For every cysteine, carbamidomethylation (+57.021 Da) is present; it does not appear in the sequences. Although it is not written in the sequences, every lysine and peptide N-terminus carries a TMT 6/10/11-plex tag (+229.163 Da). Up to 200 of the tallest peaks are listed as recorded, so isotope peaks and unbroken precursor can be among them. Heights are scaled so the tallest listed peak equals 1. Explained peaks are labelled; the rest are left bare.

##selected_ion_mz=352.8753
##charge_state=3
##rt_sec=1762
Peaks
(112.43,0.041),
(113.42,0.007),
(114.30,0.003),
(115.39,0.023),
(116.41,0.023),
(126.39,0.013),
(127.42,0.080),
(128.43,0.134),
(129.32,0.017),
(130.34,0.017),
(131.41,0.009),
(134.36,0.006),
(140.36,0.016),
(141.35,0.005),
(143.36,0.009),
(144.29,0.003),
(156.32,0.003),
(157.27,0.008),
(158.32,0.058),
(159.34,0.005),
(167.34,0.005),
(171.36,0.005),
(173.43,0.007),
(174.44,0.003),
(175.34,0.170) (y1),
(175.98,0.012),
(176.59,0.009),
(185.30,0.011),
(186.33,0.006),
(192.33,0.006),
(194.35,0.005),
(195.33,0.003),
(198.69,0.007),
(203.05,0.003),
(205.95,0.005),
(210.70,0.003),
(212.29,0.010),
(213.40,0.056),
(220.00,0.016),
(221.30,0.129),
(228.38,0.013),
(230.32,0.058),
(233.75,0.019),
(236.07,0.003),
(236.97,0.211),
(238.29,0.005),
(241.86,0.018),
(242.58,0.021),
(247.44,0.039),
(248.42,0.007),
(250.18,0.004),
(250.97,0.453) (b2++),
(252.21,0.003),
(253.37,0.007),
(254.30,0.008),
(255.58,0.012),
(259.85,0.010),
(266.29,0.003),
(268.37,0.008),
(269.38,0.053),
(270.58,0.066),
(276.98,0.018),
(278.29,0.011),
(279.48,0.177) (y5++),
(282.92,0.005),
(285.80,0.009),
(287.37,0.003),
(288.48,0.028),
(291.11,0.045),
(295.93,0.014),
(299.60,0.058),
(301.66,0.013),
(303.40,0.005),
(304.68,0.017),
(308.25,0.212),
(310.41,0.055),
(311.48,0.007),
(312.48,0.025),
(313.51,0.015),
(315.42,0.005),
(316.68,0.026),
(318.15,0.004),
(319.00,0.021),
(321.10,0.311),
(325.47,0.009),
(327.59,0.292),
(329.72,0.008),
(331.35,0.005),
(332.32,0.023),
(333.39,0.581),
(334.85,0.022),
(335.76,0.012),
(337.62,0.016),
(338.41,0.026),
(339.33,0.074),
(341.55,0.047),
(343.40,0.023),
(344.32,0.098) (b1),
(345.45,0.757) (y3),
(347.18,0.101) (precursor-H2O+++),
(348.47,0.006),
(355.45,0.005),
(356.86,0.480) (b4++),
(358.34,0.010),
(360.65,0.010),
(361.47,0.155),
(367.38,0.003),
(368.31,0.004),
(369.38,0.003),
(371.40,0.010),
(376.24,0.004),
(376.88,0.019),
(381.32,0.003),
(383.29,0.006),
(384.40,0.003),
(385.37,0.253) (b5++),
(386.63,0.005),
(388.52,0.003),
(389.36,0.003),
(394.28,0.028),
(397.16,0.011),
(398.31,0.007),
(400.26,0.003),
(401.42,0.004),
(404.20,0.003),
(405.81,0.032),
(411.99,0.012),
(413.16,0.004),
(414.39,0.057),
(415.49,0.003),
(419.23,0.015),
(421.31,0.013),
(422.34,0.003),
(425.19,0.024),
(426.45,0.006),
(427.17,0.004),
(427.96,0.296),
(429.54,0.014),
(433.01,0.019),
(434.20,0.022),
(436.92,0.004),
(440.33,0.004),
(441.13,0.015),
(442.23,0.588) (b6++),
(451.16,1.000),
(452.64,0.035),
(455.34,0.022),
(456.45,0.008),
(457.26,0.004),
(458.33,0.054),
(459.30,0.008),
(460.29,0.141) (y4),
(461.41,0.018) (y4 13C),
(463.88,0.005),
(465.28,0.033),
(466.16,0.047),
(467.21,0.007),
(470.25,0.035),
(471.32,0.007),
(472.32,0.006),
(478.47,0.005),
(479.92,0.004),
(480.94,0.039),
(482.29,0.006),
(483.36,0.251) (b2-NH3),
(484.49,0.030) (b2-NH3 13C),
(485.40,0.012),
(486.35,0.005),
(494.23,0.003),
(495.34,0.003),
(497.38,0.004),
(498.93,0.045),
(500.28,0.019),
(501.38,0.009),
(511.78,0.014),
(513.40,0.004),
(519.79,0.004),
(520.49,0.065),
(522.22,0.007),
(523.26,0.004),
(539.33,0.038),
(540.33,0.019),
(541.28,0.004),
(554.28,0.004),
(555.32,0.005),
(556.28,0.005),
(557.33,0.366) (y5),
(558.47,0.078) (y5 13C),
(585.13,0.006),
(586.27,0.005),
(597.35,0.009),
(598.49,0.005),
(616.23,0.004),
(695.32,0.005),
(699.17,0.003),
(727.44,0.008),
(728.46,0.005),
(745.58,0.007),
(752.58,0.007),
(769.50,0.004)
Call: NRPDGLR (high)
Modified residues: only the fixed ones
Chemical formula: C41[13C]4H78N15[15N]O13
Explained intensity: 40%
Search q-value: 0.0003
Source protein: Ubiquitinconjugating enzyme subfamily protein (PAPYR_6789, A0ABQ8UK41)
Residues: 793-799
Precursor neutral mass: 1055.604 Da

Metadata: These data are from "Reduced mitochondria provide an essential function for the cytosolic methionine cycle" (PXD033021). The material is from Paratrimastix pyriformis. Conditions of this sample: material: cells; tmt channels: differential centrifugation subcellular fractions (LOPIT). Proteolytic enzyme: trypsin. Spectra were acquired by CID fragmentation; the instrument was Orbitrap Fusion. Fragments were measured at unit resolution, so match them within 0.5 m/z.